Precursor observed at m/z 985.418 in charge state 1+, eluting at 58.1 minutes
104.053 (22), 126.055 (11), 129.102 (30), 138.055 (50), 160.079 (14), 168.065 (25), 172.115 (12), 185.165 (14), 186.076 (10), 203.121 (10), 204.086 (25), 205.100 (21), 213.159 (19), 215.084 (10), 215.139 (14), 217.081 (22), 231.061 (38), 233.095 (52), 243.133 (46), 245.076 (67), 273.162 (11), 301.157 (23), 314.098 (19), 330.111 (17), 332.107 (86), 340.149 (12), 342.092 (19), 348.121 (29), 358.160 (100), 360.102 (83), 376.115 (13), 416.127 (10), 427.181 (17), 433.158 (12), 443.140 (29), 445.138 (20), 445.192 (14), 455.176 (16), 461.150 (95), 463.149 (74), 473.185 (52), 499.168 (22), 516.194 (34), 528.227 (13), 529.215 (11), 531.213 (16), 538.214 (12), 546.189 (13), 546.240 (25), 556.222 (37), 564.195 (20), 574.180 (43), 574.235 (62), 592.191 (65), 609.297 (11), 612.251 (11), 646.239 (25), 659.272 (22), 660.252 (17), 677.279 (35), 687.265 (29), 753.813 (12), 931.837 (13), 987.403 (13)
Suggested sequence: MTDDELVY
Certainty: 0.98
Modified residues: none; Elemental formula: C42H64N8O17S; Intensity explained: 20%; Bonds covered: 4 of 7; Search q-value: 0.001; From protein: Large ribosomal subunit protein uL1 (RPL10A, P62906); Protein's organism: Homo sapiens; Stretches of unproven order: M1-T2, L6-Y8
Assignments:
463.149 b4
592.191 b5
233.095 b2
574.180 b5-H2O
348.121 b3
687.265 b6-H2O
104.053 immonium M
205.100 a2
445.138 b4-H2O
564.195 a5

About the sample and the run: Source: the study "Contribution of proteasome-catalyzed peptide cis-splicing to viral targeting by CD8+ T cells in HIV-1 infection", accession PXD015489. Organism: Homo sapiens. These peptides were analyzed without prior protease digestion. Spectra were acquired on Orbitrap Fusion Lumos.